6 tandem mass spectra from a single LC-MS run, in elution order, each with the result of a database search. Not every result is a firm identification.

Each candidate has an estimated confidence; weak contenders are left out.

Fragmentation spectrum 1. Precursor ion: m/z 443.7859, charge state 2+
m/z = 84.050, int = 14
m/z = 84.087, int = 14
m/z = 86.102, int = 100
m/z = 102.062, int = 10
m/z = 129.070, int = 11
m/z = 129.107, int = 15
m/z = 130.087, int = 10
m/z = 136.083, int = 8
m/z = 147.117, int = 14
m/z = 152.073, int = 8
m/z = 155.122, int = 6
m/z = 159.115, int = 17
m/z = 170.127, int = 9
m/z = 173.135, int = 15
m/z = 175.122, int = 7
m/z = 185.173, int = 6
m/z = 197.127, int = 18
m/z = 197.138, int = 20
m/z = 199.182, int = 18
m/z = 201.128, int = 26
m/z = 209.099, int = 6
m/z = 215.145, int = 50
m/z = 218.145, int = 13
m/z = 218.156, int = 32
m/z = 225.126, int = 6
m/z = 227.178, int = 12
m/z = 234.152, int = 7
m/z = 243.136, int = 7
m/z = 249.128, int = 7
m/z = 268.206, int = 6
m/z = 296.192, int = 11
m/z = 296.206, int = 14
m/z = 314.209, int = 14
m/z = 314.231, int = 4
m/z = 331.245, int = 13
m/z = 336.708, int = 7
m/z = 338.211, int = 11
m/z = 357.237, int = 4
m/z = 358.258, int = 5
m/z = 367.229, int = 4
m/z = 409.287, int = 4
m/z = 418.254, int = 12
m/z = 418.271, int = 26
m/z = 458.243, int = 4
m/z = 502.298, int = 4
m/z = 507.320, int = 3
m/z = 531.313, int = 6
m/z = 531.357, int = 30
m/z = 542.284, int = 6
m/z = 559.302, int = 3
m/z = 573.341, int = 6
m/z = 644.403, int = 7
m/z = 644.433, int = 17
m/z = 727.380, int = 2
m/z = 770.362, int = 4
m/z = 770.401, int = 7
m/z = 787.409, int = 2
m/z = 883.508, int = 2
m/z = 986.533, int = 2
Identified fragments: y1 +K (147.117) | y2 +A (218.145) | y3 +L (331.245) | y4 +S (418.271) | y5 +I (531.357) | y6 +L (644.433) | b2 +EL (243.136) | y1-H2O (129.107) | y1-NH3 (130.087) | y2-NH3 (201.128) | y3-NH3 (314.209) | b2-H2O (225.126) | b3-H2O (338.211) | a2 (215.145)
Assignment: ELLISLAK
Chance of being right: 0.60
Competing matches: EIILSIAK 0.35

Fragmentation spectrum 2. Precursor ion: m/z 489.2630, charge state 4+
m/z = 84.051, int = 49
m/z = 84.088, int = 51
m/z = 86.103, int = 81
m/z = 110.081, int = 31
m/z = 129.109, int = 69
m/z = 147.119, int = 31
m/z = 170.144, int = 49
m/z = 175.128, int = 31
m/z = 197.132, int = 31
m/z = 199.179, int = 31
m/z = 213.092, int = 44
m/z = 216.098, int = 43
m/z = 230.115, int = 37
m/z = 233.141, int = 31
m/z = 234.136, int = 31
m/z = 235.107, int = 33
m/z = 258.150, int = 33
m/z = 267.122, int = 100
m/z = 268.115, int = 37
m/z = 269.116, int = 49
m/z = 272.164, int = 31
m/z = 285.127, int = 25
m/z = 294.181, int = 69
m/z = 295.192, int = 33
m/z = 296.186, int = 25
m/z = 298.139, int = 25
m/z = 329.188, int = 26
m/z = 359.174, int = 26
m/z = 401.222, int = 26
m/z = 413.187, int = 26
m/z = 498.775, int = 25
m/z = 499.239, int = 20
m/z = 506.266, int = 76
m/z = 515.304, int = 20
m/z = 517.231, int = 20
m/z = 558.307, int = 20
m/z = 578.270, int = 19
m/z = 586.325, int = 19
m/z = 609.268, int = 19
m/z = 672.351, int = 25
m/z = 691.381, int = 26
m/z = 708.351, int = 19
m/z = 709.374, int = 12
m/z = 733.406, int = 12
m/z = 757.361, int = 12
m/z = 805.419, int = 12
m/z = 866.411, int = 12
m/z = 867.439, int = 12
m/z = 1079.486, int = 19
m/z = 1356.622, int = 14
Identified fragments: no assignments
Assignment: not identified

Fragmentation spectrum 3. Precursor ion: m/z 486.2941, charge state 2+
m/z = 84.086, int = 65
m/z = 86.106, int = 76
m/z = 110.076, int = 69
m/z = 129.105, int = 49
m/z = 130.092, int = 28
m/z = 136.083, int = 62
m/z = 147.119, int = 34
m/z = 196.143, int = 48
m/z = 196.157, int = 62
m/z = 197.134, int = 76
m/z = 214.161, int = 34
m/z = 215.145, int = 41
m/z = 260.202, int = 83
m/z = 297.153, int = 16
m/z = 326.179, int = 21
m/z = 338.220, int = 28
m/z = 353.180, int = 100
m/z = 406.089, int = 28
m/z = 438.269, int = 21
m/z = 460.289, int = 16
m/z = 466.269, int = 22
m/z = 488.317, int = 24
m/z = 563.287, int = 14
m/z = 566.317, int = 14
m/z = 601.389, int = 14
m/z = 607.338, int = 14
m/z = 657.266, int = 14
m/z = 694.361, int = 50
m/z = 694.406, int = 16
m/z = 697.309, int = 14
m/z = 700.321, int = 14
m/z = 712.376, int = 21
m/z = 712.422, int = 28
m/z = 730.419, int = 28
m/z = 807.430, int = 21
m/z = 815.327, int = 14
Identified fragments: y2 +LK (260.202) | y4 +LD (488.317) | y5 +L (601.389) | y6 +E (730.419) | b6 (712.376) | y6-H2O (712.422) | b3-H2O (353.180) | b4-H2O (466.269) | b6-H2O (694.361) | b7-H2O (807.430) | a2 (214.161)
Assignment: QIELLDLK
Chance of being right: 0.90
Competing matches: none

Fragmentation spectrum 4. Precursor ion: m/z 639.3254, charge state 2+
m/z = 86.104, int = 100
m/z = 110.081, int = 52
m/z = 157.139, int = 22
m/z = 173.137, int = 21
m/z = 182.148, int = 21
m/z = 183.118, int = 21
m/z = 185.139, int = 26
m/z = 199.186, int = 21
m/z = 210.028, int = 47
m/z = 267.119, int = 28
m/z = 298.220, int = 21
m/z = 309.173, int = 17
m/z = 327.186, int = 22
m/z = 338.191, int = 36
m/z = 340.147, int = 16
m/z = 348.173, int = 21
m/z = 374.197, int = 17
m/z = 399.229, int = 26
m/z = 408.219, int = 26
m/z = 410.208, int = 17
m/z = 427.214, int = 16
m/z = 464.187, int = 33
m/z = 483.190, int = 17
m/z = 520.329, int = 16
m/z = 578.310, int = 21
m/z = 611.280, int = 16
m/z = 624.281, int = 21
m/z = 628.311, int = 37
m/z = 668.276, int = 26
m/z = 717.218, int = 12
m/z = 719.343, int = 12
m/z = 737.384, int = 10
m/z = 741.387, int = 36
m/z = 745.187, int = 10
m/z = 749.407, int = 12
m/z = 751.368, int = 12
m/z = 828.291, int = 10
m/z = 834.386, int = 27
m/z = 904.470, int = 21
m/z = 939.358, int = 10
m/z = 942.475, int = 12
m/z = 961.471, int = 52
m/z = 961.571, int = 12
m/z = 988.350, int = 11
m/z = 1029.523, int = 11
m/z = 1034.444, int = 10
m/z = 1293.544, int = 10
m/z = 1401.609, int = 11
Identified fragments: no assignments
Assignment: unknown

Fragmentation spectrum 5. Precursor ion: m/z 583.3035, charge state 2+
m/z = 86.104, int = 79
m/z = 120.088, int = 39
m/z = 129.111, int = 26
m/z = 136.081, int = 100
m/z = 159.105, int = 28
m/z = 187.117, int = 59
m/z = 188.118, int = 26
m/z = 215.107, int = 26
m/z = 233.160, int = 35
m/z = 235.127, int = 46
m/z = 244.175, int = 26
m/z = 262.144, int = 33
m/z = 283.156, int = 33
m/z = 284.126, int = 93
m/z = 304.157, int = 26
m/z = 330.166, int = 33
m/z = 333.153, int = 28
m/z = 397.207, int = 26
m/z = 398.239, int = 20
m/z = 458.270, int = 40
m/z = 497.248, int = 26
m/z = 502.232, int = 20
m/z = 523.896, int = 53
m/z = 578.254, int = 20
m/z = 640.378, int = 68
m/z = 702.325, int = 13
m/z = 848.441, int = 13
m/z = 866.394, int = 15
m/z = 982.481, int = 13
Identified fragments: no assignments
Assignment: none found

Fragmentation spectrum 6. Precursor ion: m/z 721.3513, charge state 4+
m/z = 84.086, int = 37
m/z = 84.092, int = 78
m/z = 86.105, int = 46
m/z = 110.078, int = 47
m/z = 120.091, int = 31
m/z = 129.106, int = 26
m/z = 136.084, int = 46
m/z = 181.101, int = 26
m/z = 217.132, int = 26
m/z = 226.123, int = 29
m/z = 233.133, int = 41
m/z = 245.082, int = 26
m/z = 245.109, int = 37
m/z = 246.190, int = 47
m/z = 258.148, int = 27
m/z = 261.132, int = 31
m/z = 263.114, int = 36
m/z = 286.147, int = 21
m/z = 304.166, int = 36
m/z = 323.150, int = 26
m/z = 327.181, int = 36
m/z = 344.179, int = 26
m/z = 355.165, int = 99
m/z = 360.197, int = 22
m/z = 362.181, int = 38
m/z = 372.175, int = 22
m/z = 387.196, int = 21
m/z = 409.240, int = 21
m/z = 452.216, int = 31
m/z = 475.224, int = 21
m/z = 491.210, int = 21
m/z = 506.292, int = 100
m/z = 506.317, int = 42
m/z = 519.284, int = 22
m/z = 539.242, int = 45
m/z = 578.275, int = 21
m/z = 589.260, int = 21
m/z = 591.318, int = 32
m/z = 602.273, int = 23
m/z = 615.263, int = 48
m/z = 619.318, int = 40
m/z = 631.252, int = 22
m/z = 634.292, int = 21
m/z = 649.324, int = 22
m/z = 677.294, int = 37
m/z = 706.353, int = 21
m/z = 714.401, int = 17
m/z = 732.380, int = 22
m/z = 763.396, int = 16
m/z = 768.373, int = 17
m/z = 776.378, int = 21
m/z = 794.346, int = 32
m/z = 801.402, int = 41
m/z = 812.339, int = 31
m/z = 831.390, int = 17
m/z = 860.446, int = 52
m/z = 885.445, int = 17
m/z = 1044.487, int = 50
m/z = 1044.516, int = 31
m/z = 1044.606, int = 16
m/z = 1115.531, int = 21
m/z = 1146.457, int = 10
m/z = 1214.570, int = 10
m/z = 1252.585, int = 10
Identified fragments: y2 +VK (246.190) | y3 +Y (409.240) | y4 +P (506.292) | y6 +AE (706.353) | y7 +G (763.396) | y8 +P (860.446) | y10 +PS (1044.516) | y11 +A (1115.531) | y12 +H (1252.585) | b2 +KE (258.148) | b5 +DFV (619.318) | b6 +L (732.380) | b3-H2O (355.165) | b5-NH3 (602.273) | b6-H2O (714.401) | b7-H2O (801.402) | int PGAEP (452.216) | int EDFV (491.210) | int PSPGAE (539.242) | int PGAEPY (615.263)
Assignment: KEDFVLSPM[Oxidation]VGTFYHAPSPGAEPYVK
Chance of being right: 0.90
Competing matches: none

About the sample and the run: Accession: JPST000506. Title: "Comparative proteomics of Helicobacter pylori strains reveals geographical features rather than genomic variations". Recorded for this sample: organism: Helicobacter pylori. Peptides were produced with trypsin as the protease.